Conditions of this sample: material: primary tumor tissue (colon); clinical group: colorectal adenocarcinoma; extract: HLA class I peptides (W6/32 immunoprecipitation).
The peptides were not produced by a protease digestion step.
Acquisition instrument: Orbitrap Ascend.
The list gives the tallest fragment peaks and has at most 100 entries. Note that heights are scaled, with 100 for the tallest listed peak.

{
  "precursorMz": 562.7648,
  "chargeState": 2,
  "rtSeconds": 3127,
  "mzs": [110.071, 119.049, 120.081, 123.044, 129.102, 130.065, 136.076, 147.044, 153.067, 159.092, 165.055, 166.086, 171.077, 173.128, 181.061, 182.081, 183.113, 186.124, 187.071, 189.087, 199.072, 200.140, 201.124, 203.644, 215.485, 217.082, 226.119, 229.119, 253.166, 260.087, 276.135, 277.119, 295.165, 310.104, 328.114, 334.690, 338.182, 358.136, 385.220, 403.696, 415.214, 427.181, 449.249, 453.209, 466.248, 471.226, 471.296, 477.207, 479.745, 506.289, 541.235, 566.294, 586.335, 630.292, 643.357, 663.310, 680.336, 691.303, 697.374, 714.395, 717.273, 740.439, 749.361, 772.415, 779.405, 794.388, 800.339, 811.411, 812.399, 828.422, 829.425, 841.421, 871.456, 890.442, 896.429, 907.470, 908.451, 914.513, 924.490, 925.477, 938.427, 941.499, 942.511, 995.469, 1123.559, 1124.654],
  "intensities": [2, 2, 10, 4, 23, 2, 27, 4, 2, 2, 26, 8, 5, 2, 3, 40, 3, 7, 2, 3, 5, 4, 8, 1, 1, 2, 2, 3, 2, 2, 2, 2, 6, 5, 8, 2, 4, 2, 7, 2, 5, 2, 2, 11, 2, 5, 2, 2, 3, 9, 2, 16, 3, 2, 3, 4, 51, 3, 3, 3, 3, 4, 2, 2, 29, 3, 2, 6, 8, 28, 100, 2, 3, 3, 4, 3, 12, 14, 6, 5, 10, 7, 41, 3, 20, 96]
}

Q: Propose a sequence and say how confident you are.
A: ESEVNLDRY [firm]

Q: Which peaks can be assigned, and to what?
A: 136.076 (Imm-Y) | 182.081 (y1) | 189.087 (a2) | 199.072 (b2-H2O) | 217.082 (b2) | 328.114 (b3-H2O) | 338.182 (y2) | 385.220 (int. LDR) | 427.181 (b4-H2O) | 453.209 (y3) | 566.294 (y4) | 663.310 (y5-NH3) | 680.336 (y5) | 779.405 (y6) | 890.442 (y7-H2O) | 908.451 (y7)

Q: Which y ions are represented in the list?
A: y1, y2, y3, y4, y5, y6 and y7.

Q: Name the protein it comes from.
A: Dystrophin (DMD, P11532), residues 336 to 344.

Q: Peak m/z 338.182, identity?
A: The peak at m/z 338.182 comes from y2, that is, the last 2 residues (RY), charge 1+.

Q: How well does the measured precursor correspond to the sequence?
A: The calculated m/z equals 562.7646; accordingly, the error equals +0.4 ppm.